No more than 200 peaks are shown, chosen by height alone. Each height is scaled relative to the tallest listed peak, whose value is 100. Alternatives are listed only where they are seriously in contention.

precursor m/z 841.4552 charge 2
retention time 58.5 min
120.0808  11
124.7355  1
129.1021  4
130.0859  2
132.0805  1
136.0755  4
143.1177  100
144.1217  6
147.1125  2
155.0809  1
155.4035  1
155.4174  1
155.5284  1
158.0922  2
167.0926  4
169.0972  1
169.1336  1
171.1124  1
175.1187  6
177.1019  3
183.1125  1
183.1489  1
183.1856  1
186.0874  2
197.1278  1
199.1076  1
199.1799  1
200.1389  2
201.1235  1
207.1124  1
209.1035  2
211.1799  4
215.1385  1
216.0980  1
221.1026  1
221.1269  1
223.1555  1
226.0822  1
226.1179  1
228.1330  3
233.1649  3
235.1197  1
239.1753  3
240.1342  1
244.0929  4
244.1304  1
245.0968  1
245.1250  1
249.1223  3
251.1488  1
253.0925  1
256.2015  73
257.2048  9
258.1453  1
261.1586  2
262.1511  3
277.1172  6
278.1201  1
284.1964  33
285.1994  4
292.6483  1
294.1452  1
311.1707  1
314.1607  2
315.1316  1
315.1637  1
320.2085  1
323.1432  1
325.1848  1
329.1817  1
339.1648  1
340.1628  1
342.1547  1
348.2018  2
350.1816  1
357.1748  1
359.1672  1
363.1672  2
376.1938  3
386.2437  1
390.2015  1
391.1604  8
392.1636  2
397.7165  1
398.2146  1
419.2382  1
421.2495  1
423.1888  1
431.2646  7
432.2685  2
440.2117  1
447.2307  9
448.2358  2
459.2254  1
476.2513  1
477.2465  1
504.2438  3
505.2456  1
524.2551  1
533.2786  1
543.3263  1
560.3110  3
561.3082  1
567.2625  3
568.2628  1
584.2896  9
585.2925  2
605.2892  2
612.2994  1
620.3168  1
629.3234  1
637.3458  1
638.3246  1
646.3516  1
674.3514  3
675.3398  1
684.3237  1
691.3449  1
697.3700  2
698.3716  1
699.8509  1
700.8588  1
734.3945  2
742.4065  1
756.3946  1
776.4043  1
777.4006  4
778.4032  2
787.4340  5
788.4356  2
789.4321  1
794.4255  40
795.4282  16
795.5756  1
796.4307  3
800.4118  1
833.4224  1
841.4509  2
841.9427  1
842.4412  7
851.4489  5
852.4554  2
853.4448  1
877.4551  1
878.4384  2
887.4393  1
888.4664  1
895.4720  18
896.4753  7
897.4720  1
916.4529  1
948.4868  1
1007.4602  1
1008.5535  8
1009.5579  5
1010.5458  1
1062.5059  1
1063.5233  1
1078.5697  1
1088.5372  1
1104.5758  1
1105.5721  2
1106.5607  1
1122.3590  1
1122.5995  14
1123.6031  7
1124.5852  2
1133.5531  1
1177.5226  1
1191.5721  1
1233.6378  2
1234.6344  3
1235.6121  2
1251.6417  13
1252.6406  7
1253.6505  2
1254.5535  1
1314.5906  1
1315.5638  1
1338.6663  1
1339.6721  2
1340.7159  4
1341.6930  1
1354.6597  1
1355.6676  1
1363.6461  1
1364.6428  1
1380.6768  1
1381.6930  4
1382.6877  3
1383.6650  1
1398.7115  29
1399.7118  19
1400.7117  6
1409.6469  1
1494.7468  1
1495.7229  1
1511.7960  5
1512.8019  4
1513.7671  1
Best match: [+57.0215]-ILFENLTPLHANSR (probable)
Molecular formula: C75H120N22O22; Calculated mass: 1680.8948 Da; Explained intensity: 82%; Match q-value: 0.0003; Protein's organism: Escherichia coli; Order not shown by the fragments: none
Fragment ions: a1 (143.12) | a2 (256.20) | y7 (794.43) | b2 (284.20) | y12 (1398.71) | y12 13C (1399.71) | y8 (895.47) | y7 13C (795.43) | y10 (1122.60) | y11 (1251.64) | imm F (120.08) | y5 (584.29) | y4 (447.23) | a2 13C (257.20) | int(FEN) (391.16) | y9 (1008.55) | y10 13C (1123.60) | b3 (431.26) | y8 13C (896.48) | y11 13C (1252.64) | y12 13C2 (1400.71) | a1 13C (144.12) | y1 (175.12) | int(FE) (277.12) | y13 (1511.80) | y9 13C (1009.56) | b6 (787.43) | y13 13C (1512.80) | y12-NH3 (1381.69) | b2 13C (285.20) | int(EN) (244.09) | y7-NH3 (777.40) | int(LFEN) (504.24) | y3 (376.19) | y12-NH3 13C (1382.69) | b4 (560.31) | y11-H2O 13C (1234.63) | b5 (674.35) | int(LF-CO) (233.16) | y5-NH3 (567.26) | y2 (262.15) | y7 13C2 (796.43) | int(FE-CO) (249.12) | int(NL) (228.13) | int(LF) (261.16) | int(HA) (209.10) | y10-NH3 (1105.57) | y11-H2O (1233.64) | int(PLH) (348.20) | y4 13C (448.24) | y11 13C2 (1253.65) | prec 2+ (841.45) | int(FEN) 13C (392.16) | y5 13C (585.29) | b6 13C (788.44) | y1-NH3 (158.09) | y7-NH3 13C (778.40) | b3 13C (432.27) | int(AN) (186.09) | y8-NH3 (878.44) | int(NL-CO) (200.14) | y6 (697.37) | y3-NH3 (359.17) | y8-H2O (877.46) | a5 (646.35) | int(PLHA) (419.24) | int(EN-CO) (216.10) | int(NLT-H2O) (311.17) | y8 13C2 (897.47) | int(PLHAN) (533.28) | int(LH) (251.15) | int(NLT) (329.18) | int(LFEN) 13C (505.25) | int(EN-H2O) (226.08) | y7 2+ (397.72) | b1 (171.11) | int(LT-H2O) (197.13) | int(LFE) (390.20) | int(ENL) (357.17) | int(HAN) (323.14) | y7 2+ 13C (398.21) | int(LT) (215.14) | y13 2+ (756.39) | y5-NH3 13C (568.26) | int(ENL-H2O) (339.16) | y2-NH3 (245.13) | int(PLHANS) (620.32) | int(FE) 13C (278.12) | int(LH-CO) (223.16) | b6 13C2 (789.43) | y12-NH3 2+ (691.34) | int(EN) 13C (245.10) | y6 13C (698.37) | int(TP) (199.11)

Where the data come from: This one is from Escherichia coli. Proteolytic enzyme: trypsin. Run on Q Exactive, fragmented with HCD.